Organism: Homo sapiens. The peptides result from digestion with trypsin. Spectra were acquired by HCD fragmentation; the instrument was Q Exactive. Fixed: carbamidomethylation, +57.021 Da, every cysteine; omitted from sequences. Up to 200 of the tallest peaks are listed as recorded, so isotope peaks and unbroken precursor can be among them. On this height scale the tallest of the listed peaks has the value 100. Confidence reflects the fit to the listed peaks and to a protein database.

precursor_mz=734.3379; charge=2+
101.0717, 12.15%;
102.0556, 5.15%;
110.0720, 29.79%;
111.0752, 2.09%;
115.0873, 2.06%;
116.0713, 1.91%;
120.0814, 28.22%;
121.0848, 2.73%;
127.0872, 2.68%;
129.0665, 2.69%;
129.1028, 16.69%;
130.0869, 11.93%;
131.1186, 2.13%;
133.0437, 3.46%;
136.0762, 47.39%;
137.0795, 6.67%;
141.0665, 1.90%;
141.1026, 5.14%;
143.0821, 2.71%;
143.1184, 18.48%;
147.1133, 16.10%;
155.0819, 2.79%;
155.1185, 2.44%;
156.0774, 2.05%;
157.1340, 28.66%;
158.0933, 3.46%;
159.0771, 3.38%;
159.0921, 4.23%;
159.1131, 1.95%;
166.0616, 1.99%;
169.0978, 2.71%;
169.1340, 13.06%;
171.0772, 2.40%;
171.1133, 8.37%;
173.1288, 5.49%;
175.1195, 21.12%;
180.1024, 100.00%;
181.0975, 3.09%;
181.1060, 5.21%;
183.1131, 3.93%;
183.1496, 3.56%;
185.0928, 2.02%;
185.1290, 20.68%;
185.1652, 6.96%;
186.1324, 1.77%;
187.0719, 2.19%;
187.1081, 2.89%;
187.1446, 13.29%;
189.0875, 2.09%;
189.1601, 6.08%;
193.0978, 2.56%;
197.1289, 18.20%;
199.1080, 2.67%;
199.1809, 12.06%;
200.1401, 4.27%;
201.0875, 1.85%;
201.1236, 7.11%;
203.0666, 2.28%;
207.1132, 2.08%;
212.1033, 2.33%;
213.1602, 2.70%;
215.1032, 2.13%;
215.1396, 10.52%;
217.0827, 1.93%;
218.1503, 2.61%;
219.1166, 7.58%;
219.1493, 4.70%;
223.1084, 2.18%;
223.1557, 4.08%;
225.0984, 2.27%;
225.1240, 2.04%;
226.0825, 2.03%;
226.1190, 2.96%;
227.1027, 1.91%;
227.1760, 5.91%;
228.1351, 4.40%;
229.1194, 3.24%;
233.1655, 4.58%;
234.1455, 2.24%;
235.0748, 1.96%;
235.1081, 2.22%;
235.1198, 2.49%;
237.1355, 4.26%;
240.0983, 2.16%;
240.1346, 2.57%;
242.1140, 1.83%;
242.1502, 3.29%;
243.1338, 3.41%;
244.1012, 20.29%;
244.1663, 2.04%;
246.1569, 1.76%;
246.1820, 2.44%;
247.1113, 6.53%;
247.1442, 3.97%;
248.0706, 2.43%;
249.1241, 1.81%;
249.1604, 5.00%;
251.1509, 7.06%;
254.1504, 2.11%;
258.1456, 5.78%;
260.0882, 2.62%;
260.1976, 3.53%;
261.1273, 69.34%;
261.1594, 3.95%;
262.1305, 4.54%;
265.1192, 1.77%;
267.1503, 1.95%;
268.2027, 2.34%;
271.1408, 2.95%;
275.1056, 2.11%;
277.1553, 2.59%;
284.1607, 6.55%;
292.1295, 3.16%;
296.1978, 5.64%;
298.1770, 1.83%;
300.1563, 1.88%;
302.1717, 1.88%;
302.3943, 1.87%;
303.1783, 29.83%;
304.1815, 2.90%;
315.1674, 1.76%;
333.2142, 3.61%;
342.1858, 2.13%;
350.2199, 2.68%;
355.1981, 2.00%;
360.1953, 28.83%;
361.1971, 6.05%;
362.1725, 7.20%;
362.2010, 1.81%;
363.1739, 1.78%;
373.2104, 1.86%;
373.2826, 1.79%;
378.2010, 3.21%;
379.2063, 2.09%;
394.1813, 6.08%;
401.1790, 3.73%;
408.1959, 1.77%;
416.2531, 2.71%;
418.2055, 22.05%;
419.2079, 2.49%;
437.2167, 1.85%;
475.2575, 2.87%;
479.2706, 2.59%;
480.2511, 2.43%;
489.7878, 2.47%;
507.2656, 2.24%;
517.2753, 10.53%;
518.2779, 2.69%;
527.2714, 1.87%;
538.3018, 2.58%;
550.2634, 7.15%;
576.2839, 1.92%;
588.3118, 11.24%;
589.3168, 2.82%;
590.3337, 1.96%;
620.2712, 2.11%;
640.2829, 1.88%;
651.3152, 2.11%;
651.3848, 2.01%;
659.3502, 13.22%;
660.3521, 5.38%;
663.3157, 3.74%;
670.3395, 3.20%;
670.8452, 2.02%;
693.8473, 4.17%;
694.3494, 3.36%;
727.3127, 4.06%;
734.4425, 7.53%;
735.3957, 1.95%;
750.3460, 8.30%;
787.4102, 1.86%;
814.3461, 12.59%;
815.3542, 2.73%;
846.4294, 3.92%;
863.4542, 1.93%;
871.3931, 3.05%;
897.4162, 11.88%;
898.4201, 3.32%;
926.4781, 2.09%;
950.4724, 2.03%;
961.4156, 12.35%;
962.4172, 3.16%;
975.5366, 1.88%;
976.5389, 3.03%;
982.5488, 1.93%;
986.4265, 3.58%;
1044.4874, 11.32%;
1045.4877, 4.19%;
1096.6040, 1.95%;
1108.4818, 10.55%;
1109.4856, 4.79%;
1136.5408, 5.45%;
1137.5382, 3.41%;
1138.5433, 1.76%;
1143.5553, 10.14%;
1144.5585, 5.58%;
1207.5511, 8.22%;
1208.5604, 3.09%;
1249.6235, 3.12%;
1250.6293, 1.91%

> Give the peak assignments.
y1 147.1133
y2 246.1820
y3 333.2142
y4 480.2511
y5 640.2829
y6 727.3127
y7 814.3461
y8 961.4156
y9 1108.4818
y10 1207.5511
b2 261.1273
b3 360.1953
b4 507.2656
y1-H2O 129.1028
y1-NH3 130.0869
y4-CH4SO 416.2531
y5-CH4SO 576.2839
y6-CH4SO 663.3157
y7-CH4SO 750.3460
y8-CH4SO 897.4162
y9-CH4SO 1044.4874
y10-CH4SO 1143.5553
b2-CH4SO 197.1289
b3-CH4SO 296.1978
b3-H2O 342.1858
b5-CH4SO 590.3337
a4 479.2706
M(ox)VF internal 394.1813
F immonium 120.0814
C(cam) immonium 133.0437
F immonium iso1 121.0848
b2 iso1 262.1305
b3 iso1 361.1971
b3 iso2 362.2010
y7 iso1 815.3542
y8-CH4SO iso1 898.4201
y8 iso1 962.4172
y9-CH4SO iso1 1045.4877
y9 iso1 1109.4856
y10-CH4SO iso1 1144.5585
y10 iso1 1208.5604

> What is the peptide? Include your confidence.
LM(ox)VFFSSCM(ox)SVK
Posterior probability: 99%

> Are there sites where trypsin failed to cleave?
The peptide contains none.

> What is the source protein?
ATP-dependent RNA helicase DDX18 (DDX18, Q9NVP1), residues 428 to 439.

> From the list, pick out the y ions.
y1, y2, y3, y4, y5, y6, y7, y8, y9 and y10.

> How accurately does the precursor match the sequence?
The calculated m/z equals 734.3377; accordingly, the error equals +0.3 ppm.